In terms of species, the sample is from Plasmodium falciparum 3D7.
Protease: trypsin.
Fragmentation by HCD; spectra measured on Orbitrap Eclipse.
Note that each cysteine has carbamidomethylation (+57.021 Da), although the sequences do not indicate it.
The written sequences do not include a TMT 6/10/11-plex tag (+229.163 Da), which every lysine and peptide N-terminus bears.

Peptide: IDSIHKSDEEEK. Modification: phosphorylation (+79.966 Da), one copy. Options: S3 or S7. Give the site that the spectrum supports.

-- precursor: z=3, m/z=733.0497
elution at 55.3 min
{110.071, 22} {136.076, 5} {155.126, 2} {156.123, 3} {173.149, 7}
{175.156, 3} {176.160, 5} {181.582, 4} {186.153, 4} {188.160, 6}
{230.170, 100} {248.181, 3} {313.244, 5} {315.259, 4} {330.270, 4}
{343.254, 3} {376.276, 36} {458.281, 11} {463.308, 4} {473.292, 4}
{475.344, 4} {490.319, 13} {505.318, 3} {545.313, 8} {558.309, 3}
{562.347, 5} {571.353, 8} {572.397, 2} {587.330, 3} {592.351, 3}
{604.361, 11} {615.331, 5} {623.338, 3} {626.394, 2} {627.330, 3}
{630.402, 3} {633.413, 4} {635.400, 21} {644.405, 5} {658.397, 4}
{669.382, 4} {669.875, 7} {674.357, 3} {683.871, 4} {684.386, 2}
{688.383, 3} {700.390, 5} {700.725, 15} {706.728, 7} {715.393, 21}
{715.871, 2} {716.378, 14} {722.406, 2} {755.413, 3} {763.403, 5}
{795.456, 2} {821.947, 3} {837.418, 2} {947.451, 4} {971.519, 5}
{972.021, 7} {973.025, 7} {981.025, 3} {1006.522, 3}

S7 bears the modification, and the peptide is IDSIHKS[Phospho]DEEEK. ion(s): b3 at 545.313, b4 at 658.397 and b5 at 795.456 | fits: S7 | does not fit: S3.

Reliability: confident, 99%
Marked peaks:
376.276  y1
505.318  y2
763.403  y4
343.254  b1
458.281  b2
545.313  b3
658.397  b4
795.456  b5
947.451  y6-H3PO4
315.259  a1
630.402  a4
700.390  parent-H3PO4³⁺
110.071  immonium H
230.170  tag ion